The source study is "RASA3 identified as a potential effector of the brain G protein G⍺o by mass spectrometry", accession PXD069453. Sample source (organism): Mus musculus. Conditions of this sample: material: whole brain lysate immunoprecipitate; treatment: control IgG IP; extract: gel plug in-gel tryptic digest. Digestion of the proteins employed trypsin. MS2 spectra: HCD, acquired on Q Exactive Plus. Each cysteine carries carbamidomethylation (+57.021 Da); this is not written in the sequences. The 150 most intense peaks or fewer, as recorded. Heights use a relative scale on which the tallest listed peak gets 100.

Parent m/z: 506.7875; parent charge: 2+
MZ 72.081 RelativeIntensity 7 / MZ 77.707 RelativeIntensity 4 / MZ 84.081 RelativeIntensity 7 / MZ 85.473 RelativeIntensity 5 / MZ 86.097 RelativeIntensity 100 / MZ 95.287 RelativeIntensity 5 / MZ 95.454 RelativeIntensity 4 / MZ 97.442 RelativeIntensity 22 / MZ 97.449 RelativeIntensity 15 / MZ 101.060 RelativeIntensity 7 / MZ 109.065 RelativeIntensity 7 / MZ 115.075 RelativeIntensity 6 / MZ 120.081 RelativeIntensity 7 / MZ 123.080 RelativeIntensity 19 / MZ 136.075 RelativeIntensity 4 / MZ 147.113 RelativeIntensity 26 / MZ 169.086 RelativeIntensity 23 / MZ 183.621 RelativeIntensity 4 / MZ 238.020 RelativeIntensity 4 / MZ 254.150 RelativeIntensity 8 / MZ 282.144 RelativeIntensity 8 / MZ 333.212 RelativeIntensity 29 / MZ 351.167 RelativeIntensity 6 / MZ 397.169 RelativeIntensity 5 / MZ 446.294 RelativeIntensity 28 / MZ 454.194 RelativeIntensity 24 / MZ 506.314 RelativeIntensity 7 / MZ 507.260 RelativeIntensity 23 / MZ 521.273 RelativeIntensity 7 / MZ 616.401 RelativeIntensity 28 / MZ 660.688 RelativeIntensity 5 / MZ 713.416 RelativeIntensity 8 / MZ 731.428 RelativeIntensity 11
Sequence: SPPPSTLSVK
Confidence: very likely
Formula: C45H77N11O15 | Share of listed intensity explained: 49% | From protein: High mobility group nucleosome-binding domain-containing protein 3 (Hmgn3, A0A087WSB8) | Protein positions: 102-111 | Measured neutral mass: 1011.560 Da
Peaks accounted for: 147.113 y_1, 333.212 y_3, 446.294 y_4, 731.428 y_7, 282.144 b_3, 713.416 y_7-H2O, 254.150 a_3, 72.081 imm(V), 84.081 imm(K-NH3), 86.097 imm(L/I)